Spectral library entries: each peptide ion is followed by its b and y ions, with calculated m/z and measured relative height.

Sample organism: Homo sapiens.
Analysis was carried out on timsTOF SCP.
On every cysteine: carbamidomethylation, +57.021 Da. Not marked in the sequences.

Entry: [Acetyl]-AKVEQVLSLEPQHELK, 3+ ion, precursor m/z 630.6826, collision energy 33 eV
341.218 51 b3
349.198 100 b6++
526.298 55 y4
710.893 57 y12++
751.404 6 b13++
751.410 64 y6
810.472 51 b7
880.452 54 y7
993.536 16 y8
1080.568 48 y9

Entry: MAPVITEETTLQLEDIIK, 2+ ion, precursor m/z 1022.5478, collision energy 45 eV
260.197 14 y2
300.138 16 b3
373.281 16 y3
399.206 21 b4
488.308 18 y4
512.290 100 b5
613.338 24 b6
617.350 2 y5
730.435 27 y6
742.380 6 b7
858.493 18 y7
871.423 15 b8
971.577 16 y8
972.471 11 b9
1072.625 7 y9
1073.518 6 b10
1173.672 15 y10
1186.602 13 b11
1302.715 14 y11
1314.661 7 b12
1431.758 12 y12
1532.805 4 y13

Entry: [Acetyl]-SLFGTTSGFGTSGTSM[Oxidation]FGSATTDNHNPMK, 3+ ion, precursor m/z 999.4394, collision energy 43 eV
390.202 64 b3
447.224 88 b4
548.271 93 b5
793.373 25 b8
827.353 86 y15++
940.441 7 b9
1028.939 76 y20++
1174.500 100 y23++

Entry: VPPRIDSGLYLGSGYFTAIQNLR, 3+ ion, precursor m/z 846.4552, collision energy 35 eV
402.246 47 y3
468.269 73 b9++
481.775 57 y8++
530.305 33 y4
549.801 67 b10++
563.306 38 y9++
606.343 100 b11++
634.854 40 b12++
635.333 71 y11++
643.389 23 y5
663.844 62 y12++
678.370 62 b13++
706.880 68 b14++
714.426 45 y6
765.425 19 b7
788.412 48 b15++
801.917 42 y14++
815.473 71 y7
861.946 64 b16++
912.470 57 b17++
935.531 25 b9
947.989 5 b18++
962.542 27 y8
1004.531 46 b19++
1068.560 40 b20++
1098.594 26 b10
1125.581 5 b21++
1125.605 25 y9
1211.678 14 b11
1269.659 35 y11
1326.680 28 y12

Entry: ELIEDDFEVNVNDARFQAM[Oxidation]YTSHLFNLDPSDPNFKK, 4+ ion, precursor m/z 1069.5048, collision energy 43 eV
243.134 100 b2
356.218 74 b3
485.261 56 b4
600.288 72 b5
633.372 56 y5
862.383 69 b7
1090.494 17 b9

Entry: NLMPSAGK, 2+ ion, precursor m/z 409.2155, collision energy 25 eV
228.134 19 b2
275.171 32 y3
359.175 18 b3
362.203 38 y4
459.256 100 y5
590.297 53 y6
671.318 17 b7
703.381 11 y7

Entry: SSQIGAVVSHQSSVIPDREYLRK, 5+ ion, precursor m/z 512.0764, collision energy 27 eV
303.130 13 b3
473.235 29 b5
490.270 40 y7++
538.796 100 y8++
544.273 16 b6
591.299 3 b12++
595.338 37 y9++
643.341 17 b7
644.872 21 y10++
688.388 35 y11++
731.904 32 y12++
795.934 23 y13++

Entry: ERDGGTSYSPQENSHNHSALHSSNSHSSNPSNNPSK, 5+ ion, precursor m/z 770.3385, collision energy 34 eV
445.241 83 y4
477.202 100 b9++
515.221 67 b5
616.269 71 b6
703.301 50 b7
743.368 78 y7
866.364 82 b8
897.412 64 y17++
944.443 61 y9
953.396 16 b9

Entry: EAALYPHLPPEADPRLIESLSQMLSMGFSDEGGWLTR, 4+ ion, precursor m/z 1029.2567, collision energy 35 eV
276.167 87 y2
385.208 80 b4
389.251 100 y3
575.330 82 y4
584.275 73 y10++
612.786 81 y11++
632.352 33 y5
689.373 80 y6
721.822 68 y13++
818.416 40 y7
933.442 38 y8
1020.474 59 y9
1050.542 51 b19++
1167.543 83 y10
1214.629 80 b22++
1224.564 38 y11
1336.691 46 b24++